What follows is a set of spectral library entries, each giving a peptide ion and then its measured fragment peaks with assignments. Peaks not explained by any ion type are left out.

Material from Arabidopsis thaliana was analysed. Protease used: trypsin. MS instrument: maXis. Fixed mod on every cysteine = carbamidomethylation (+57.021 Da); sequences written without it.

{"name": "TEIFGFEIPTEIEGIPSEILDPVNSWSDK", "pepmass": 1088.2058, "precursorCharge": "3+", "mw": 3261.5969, "ms2": [[296.123, 0.029, "int. PSE-H2O"], [314.133, 0.085, "int. PSE"], [344.181, 0.034, "b3"], [349.172, 0.057, "y3"], [427.217, 0.061, "int. IPSE"], [466.726, 0.066, "y8 2+"], [491.248, 0.060, "b4"], [535.250, 0.037, "y4"], [540.301, 0.092, "int. PSEIL"], [548.274, 0.055, "b5"], [622.283, 0.056, "y5"], [627.298, 0.127, "int. PTEIEG"], [637.317, 0.027, "y11 2+"], [655.328, 0.137, "int. PSEILD"], [677.322, 0.051, "b6-H2O"], [695.338, 0.131, "b6"], [736.325, 0.047, "y6"], [784.878, 0.056, "y14-H2O 2+"], [793.888, 1.000, "y14 2+"], [806.372, 0.047, "b7-H2O"], [824.385, 0.172, "b7"], [878.940, 0.035, "y16 2+"], [909.469, 0.061, "a8"], [919.450, 0.077, "b8-H2O"], [932.445, 0.256, "y8"], [934.455, 0.076, "y17-H2O 2+"], [937.466, 0.589, "b8"], [1047.471, 0.447, "y9"], [1154.566, 0.030, "y21-H2O 2+"], [1160.559, 0.226, "y10"], [1163.571, 0.279, "y21 2+"], [1220.114, 0.031, "y22 2+"], [1236.609, 0.031, "a11"], [1264.609, 0.076, "b11"], [1273.635, 0.061, "y11"], [1284.630, 0.030, "y23 2+"], [1460.221, 0.040, "y26 2+"], [1488.717, 0.045, "b13-H2O"], [1506.732, 0.050, "b13"], [1563.756, 0.213, "b14"], [1569.753, 0.043, "y14-NH3"], [1586.768, 0.657, "y14"], [1676.839, 0.452, "b15"]]}
Conf.: 0.99